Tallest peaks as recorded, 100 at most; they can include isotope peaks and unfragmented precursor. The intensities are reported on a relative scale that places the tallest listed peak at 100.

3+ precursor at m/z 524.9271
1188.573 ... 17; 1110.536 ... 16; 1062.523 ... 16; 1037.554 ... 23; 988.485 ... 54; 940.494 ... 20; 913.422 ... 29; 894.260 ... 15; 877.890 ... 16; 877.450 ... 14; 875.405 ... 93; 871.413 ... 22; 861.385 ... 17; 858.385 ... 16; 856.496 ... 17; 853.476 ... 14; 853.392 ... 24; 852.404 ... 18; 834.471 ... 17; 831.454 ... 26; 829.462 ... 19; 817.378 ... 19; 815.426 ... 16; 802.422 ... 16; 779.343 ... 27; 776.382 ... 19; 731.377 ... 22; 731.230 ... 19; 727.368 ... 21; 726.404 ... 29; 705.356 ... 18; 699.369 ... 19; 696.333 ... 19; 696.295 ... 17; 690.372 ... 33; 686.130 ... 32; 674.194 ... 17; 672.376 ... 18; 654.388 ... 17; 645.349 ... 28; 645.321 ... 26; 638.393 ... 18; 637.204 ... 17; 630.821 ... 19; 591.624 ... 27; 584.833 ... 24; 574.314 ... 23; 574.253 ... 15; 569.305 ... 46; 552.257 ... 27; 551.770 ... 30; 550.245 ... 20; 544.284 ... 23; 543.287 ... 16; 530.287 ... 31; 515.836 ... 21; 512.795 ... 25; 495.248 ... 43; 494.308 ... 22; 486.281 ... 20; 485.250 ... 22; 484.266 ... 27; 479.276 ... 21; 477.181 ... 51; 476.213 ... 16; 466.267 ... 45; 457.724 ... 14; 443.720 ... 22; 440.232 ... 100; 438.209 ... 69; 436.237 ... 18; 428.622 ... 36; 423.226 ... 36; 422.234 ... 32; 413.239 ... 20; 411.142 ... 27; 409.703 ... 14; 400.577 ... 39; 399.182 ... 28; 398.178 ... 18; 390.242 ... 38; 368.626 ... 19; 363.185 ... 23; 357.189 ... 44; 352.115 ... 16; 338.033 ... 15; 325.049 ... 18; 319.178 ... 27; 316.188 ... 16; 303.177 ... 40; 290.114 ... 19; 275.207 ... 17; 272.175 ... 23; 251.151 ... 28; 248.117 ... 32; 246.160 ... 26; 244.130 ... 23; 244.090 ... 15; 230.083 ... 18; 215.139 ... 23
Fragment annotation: y2 +AR 246.160 | y3 +G 303.177 | y4 +H 440.232 | y7²⁺ +SYQ 409.703 | y8 +G 875.405 | y8²⁺ 438.209 | y9 +L 988.485 | y10²⁺ +V 544.284 | y8-NH3 858.385
Interpretation: ALEGDVLGSYQHGAR
Assignment confidence: 99%
Alternative assignments: nothing close
Modifications: none; Formula: C67H105N21O23; Matched intensity: 17%; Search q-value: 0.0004; Protein: Elongation factor Ts (tsf, P0A6P3); Species: Escherichia coli; Precursor neutral mass: 1571.759 Da; Order not shown by the fragments: A1-D5, S9-Q11, A14-R15

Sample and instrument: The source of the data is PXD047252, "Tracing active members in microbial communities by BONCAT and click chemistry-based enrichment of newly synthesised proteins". Species in the dataset: Saccharomyces cerevisiae and Escherichia coli str. K-12 substr. W3110. Sample details: extract: newly synthesised protein eluate (amino acid-blocked streptavidin beads). Digestion protease: trypsin. Instrument = Bruker Daltonics timsTOF series.